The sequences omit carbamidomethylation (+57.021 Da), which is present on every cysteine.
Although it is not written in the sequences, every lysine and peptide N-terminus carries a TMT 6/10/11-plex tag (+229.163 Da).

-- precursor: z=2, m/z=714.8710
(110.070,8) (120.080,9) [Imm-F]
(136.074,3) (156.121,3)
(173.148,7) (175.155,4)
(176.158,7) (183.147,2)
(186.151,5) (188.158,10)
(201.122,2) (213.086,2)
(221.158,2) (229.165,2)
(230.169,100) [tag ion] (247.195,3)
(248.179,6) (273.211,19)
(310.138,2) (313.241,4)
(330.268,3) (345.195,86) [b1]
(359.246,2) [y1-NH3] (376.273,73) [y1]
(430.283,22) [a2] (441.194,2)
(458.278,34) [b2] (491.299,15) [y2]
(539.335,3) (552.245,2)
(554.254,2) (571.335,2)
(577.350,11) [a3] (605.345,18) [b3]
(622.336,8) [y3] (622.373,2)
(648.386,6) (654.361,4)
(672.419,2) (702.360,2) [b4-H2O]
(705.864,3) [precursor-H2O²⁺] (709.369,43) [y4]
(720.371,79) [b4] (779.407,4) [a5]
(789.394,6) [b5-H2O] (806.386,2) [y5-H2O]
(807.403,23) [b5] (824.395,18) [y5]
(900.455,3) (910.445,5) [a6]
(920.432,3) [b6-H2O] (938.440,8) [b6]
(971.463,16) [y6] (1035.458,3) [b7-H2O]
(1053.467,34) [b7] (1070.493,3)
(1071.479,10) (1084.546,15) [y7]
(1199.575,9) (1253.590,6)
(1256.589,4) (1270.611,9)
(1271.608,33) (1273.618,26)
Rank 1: DLFDSMDK 0.99
PTMs: only the fixed ones | Molecular formula: C57[13C]8H103N11[15N]2O20S | Explained intensity: 74% | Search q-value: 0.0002 | Order taken from the database: none

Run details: Cleaved with trypsin. The technique used to fragment the peptides was HCD.